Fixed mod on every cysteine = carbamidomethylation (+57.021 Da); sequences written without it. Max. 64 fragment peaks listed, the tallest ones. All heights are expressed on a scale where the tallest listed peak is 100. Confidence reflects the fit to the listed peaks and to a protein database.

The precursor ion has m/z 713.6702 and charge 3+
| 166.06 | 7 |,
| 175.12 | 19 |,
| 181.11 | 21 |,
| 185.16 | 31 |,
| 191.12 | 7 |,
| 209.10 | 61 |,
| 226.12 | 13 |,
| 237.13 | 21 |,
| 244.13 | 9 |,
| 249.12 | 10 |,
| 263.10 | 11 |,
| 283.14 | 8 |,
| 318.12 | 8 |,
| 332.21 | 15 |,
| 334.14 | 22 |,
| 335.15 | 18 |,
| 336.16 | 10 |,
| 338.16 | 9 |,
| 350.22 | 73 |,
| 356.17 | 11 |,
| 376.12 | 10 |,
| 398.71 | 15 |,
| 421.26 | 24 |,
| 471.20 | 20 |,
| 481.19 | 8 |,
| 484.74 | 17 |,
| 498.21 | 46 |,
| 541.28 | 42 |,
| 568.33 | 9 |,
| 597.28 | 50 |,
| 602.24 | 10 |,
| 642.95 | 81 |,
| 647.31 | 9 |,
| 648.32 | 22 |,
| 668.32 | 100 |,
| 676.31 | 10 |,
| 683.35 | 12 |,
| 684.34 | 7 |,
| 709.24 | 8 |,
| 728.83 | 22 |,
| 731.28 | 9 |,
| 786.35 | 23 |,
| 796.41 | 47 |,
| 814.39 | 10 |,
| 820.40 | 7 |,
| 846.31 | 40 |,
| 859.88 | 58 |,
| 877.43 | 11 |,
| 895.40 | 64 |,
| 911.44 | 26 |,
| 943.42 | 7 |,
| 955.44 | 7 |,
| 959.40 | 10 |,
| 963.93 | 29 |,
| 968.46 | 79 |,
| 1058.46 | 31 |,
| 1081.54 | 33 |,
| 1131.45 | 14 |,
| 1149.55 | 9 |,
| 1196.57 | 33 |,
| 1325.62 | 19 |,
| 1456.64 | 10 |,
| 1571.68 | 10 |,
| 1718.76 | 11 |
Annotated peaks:
175.12  y1
335.15  y2
498.21  y3
597.28  y4
668.32  y5
796.41  y6
398.71  y6^2
911.44  y7
968.46  y8
484.74  y8^2
1081.54  y9
541.28  y9^2
1196.57  y10
1325.62  y11
728.83  y12^2
1571.68  y13
786.35  y13^2
1718.76  y14
859.88  y14^2
895.40  y15^2
963.93  y16^2
642.95  y16^3
350.22  b3
421.26  b4
568.33  b5
683.35  b6
814.39  b7
1058.46  b9
318.12  y2-17
481.19  y3-17
332.21  b3-18
185.16  a2
181.11  HA-28 internal
209.10  HA internal
237.13  VH internal
244.13  DK internal
263.10  FD internal
334.14  AFD internal
356.17  HAF internal
376.12  DME internal
471.20  HAFD internal
ID: IVHAFDMEDLGDKAVYCR
Chance of being right: 99%
Alternative assignments: n/a
Mods: only the fixed ones | Calculated monoisotopic mass: 2137.9925 Da | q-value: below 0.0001 | Protein match: CDGSH iron-sulfur domain-containing protein 1 (CISD1, Q9NZ45) | Protein positions: 56-73 | Species: Homo sapiens | Order not fixed by the main ion series: I1-V2

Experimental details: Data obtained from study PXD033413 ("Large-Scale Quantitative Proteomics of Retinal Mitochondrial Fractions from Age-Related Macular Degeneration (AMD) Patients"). Sampled organism(s): Homo sapiens. The sample: material: retinal pigment epithelium, organelle-enriched fraction; clinical group: early AMD (Minnesota Grading System stage 2). enzyme=trypsin. Acquired on Orbitrap Fusion Lumos.